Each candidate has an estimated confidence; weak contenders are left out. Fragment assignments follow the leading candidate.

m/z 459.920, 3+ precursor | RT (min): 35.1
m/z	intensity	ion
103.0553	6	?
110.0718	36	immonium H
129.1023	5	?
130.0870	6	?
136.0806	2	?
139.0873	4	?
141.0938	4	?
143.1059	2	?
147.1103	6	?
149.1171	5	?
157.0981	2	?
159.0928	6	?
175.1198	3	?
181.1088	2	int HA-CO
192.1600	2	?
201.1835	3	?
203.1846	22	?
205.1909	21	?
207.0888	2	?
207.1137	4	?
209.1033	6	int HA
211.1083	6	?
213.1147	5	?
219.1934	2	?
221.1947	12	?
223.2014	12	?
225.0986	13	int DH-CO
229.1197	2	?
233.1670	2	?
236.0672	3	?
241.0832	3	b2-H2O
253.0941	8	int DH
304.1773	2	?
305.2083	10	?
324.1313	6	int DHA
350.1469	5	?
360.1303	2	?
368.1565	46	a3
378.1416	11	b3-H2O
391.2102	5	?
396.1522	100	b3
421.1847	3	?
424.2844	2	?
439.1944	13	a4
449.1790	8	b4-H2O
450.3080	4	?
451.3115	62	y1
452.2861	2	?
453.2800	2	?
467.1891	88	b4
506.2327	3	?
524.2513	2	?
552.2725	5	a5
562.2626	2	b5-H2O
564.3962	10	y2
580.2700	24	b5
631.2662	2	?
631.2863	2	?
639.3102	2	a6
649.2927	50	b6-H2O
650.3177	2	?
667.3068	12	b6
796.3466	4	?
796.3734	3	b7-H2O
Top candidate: (+42.01)-TDHALSFLK(+304.21) (0.99)
Mods: acetylation on the N-terminus and an iTRAQ 8-plex tag on K9
Theoretical neutral mass: 1376.7607 Da
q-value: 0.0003
Protein: ADP/ATP translocase (SLC25A4, A0ABI7X1I6)
Residues: 2-10
Protein's organism: Felis catus
Observed mass: 1376.738 Da
Order taken from the database: T1-H3

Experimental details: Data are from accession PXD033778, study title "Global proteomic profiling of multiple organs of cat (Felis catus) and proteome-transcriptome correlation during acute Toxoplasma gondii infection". In terms of species, the sample is from Felis catus. Recorded for this sample: time: 7 days post-infection. Proteolysis: trypsin. Instrument | TripleTOF 5600.